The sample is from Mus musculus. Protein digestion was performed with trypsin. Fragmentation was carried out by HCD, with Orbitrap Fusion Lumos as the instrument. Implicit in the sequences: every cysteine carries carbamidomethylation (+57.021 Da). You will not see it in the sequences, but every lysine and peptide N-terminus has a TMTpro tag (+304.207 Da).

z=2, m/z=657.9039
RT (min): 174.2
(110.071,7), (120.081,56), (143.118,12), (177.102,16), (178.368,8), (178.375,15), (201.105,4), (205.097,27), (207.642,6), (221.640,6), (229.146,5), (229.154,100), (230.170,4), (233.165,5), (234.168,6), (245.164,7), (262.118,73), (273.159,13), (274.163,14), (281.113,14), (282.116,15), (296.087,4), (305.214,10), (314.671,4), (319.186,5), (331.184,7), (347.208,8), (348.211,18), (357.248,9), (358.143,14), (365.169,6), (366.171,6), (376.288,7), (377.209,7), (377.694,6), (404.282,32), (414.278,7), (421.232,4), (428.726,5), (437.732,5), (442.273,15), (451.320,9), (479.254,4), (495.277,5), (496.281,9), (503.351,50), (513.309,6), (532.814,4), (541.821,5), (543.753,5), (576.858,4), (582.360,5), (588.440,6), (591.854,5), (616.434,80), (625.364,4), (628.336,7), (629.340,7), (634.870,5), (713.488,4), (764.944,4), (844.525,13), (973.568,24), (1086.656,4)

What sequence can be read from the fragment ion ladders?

The precursor at m/z 657.9039, charge 2+, has a neutral mass of 1313.793 Da.

From a start of one proton (1.007), the b ions read from the N-terminal end:
b1 404.282: +403.275 = V with the terminal +304.21
b2 503.351: +99.069 = V
b3 616.434: +113.083 = L/I
b4 713.488: +97.054 = P
b5 844.525: +131.037 = M
b6 973.568: +129.043 = E
b7 1086.656: +113.088 = L/I
Remaining mass between the last b ion and MH+ - H2O: 210.13 = a gap (could be L/I + P, in either order)

These steps get as far as VVLPMEL<gap 210.13>, leaving the gaps open. L = Leu or Ile.

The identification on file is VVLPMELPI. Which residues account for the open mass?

Gap 210.13 -> PI (210.137)
Total: 1313.795 Da calculated, 1313.793 Da from the precursor.

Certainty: 0.99
Fragment ions: y2 = 229.15, b3 = 616.43, b2 = 503.35, b1 = 404.28, b6 = 973.57, PME internal = 358.14, b5 = 844.53, tag ion = 305.21, a1 = 376.29, a3 = 588.44, b4 = 713.49, b7 = 1086.66